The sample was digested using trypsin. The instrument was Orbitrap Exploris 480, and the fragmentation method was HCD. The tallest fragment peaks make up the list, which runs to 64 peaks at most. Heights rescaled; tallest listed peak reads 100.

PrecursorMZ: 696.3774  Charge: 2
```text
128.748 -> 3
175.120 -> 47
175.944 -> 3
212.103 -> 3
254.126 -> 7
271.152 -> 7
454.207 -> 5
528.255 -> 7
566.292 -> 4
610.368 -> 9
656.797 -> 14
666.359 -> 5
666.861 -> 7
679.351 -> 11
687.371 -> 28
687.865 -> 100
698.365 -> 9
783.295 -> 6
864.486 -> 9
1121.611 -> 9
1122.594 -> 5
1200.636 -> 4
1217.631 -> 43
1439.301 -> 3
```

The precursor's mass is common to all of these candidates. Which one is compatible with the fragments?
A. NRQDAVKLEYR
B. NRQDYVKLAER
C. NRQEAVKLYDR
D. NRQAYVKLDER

C, NRQEAVKLYDR.

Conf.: 99%
Fragment matches: y(1) = 175.120, b(2)-NH3 = 254.126, b(2) = 271.152, b(4) = 528.255, y(4) = 566.292, parent-H2O++ = 687.371, parent-NH3++ = 687.865, b(6) = 698.365, y(7) = 864.486, y(9) = 1121.611, b(10) = 1217.631